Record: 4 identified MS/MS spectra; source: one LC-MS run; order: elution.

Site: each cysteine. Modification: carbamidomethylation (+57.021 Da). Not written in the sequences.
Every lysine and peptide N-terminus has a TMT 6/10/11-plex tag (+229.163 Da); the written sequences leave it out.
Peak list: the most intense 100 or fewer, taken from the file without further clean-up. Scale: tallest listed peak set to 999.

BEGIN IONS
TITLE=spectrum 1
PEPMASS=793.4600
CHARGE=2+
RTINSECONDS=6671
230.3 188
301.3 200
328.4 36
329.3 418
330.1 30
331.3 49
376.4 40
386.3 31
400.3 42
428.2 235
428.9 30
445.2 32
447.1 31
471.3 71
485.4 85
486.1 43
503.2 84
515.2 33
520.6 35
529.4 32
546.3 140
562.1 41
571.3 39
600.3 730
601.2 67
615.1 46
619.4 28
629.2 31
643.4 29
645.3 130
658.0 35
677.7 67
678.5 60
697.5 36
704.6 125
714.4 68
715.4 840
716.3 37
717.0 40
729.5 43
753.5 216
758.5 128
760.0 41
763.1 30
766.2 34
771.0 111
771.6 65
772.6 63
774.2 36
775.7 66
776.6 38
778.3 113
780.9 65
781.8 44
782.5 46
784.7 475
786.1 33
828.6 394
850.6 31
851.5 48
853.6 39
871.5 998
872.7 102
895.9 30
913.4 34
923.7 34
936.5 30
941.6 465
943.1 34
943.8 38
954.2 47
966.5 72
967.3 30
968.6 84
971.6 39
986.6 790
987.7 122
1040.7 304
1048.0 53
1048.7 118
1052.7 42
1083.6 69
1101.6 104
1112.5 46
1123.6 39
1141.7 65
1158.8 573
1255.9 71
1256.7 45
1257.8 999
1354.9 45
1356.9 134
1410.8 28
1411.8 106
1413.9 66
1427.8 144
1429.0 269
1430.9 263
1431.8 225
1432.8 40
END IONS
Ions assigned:
a1	301.3
b1	329.3
y3	331.3
a2	400.3
b2 or y4-NH3	428.2
y4	445.2
b3	485.4
y5	546.3
b4	600.3
b4 isotope	601.2
y6	645.3
b5	715.4
b5 isotope	716.3
y7	758.5
precursor-H2O++	784.7
b6	828.6
y8-H2O	853.6
y8	871.5
y8 isotope	872.7
b7	941.6
y9-H2O	968.6
y9	986.6
y9 isotope	987.7
b8	1040.7
y10-H2O	1083.6
y10	1101.6
b9-H2O	1123.6
b9	1141.7
y11	1158.8
y12	1257.8
b11	1354.9
b12	1411.8
Top candidate: VVGDDLLVTNVGR
Est. probability: 0.99
Other candidates: -
Formula: C66[13C]4H121N18[15N]O22; Calculated mass: 1584.9038 Da; Precursor mass error: +1.0 ppm; Share of listed intensity explained: 67%; Bond coverage: 12 of 12; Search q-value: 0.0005; Measured neutral mass: 1584.905 Da

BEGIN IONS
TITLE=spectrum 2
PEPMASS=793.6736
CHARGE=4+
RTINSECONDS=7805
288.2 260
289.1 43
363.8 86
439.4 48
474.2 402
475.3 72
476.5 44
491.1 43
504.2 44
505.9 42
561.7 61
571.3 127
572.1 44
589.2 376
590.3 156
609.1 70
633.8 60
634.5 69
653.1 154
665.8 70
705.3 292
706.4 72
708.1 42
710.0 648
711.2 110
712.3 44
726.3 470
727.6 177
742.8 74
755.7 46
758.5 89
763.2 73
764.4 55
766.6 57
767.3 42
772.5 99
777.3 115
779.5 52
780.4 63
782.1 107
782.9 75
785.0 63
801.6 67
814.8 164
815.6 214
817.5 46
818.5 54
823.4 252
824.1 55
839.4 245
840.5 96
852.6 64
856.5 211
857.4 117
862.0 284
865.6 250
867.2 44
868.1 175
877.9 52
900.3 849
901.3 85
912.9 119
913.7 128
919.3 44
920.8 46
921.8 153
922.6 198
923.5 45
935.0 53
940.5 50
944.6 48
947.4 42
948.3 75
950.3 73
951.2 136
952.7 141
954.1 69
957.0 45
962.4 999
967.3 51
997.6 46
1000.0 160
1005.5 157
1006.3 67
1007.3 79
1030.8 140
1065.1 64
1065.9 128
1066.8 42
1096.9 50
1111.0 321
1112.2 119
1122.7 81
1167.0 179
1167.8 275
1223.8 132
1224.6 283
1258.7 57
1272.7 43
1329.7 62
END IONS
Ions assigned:
y2	288.2
y6++	363.8
y4	474.2
y4 isotope	475.3
y5-H2O	571.3
y5-H2O isotope	572.1
y5	589.2
b7++	653.1
b4	705.3
b4 isotope	706.4
b8++	710.0
y6	726.3
b9++	758.5
y13++	772.5
b5	818.5
y19+++	823.4
y7	839.4
y7 isotope	840.5
b11-H2O++	856.5
b11++	865.6
b19+++	900.3
b6	947.4
b21+++	962.4
b22+++	1000.0
b14++	1030.8
b15++	1111.0
b16++	1167.0
b17++	1223.8
y11	1329.7
Top candidate: FNVDIEKNPITIGCCIIHN(deam)GELR
Est. probability: 0.95
Other candidates: -
Formula: C133[13C]8H229N35[15N]2O41S2; Calculated mass: 3170.6622 Da; Precursor mass error: +1.0 ppm; Share of listed intensity explained: 53%; Bond coverage: 17 of 22; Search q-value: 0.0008; Measured neutral mass: 3170.665 Da

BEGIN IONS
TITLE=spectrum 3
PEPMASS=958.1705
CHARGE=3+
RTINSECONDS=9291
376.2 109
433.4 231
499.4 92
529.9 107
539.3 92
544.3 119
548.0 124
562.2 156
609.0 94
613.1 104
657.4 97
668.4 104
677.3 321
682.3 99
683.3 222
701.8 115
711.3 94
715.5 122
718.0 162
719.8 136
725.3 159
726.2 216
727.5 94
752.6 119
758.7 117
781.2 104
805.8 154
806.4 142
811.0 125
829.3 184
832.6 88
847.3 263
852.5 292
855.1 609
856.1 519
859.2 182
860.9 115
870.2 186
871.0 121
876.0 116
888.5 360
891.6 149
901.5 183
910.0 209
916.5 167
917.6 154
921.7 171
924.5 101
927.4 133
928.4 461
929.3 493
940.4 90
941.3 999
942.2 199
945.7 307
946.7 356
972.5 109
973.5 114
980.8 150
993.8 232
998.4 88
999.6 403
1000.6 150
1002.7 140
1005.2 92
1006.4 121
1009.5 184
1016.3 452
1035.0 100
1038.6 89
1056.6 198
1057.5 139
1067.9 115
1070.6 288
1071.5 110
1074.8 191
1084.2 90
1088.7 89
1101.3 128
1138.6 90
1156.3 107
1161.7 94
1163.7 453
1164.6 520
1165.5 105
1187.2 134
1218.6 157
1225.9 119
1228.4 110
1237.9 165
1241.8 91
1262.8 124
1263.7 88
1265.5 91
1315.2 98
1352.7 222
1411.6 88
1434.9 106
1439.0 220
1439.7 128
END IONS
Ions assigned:
y1	376.2
y2	433.4
y4	725.3
y5	888.5
b17++	929.3
b8	999.6
b8 isotope	1000.6
y7	1016.3
b9-H2O	1038.6
b9	1056.6
b9 isotope	1057.5
b20++	1074.8
b21++	1156.3
y8	1163.7
y9	1262.8
y9 isotope	1263.7
b13	1439.0
Top candidate: TIWGAAVAGPADVN(deam)GVFGAYYEGK
Est. probability: 0.90
Other candidates: -
Formula: C128[13C]8H200N28[15N]2O38; Calculated mass: 2871.4849 Da; Precursor mass error: +1.7 ppm; Share of listed intensity explained: 22%; Bond coverage: 11 of 23; Measured neutral mass: 2871.490 Da

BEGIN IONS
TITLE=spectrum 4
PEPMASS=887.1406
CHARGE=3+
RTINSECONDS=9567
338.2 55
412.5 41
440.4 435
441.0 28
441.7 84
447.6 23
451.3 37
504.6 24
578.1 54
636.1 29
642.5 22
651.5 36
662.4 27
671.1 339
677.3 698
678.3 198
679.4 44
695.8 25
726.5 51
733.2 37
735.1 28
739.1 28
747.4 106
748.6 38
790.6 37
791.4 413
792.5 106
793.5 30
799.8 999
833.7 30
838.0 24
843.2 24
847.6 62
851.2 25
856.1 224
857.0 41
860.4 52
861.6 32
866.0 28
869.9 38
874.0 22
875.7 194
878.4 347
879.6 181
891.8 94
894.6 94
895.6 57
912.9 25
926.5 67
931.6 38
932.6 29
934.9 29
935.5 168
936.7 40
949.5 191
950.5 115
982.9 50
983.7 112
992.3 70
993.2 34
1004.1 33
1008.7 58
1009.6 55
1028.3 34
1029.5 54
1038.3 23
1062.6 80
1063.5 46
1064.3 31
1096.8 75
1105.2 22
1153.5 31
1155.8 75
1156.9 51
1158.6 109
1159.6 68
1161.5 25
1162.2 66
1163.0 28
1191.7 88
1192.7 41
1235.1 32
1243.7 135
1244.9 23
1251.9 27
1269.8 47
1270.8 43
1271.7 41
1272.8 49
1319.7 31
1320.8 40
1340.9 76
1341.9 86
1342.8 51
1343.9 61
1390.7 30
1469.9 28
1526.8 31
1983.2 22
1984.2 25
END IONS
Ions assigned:
y2	338.2
b2	440.4
y3	451.3
b10++	671.1
y5	677.3
y5 isotope	678.3
b11++	735.1
b5	747.4
b5 isotope	748.6
y6	791.4
y6 isotope	792.5
b12++	799.8
b13++	856.1
y7	878.4
b14++	891.8
b6	894.6
b6 isotope	895.6
b15++	935.5
y8	949.5
y8 isotope	950.5
b7	1008.7
y9	1062.6
y9 isotope	1063.5
b18++	1105.2
b8	1155.8
b8 isotope	1156.9
y10	1191.7
y10 isotope	1192.7
b9	1269.8
b9 isotope	1270.8
y11	1319.7
b10	1340.9
y12	1390.7
b16	1983.2
b16 isotope	1984.2
Top candidate: PLPPLFNFNAQELASNPELYR
Est. probability: 0.99
Other candidates: -
Formula: C121[13C]4H188N29[15N]O34; Calculated mass: 2658.4009 Da; Precursor mass error: -0.3 ppm; Share of listed intensity explained: 64%; Bond coverage: 15 of 20; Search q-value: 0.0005; Measured neutral mass: 2658.400 Da

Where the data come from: Source organism: Paratrimastix pyriformis. The proteins underwent trypsin digestion. The fragmentation method was CID, and the measurements were made on Orbitrap Fusion. Fragment masses are of low resolution, good to about 0.5 m/z.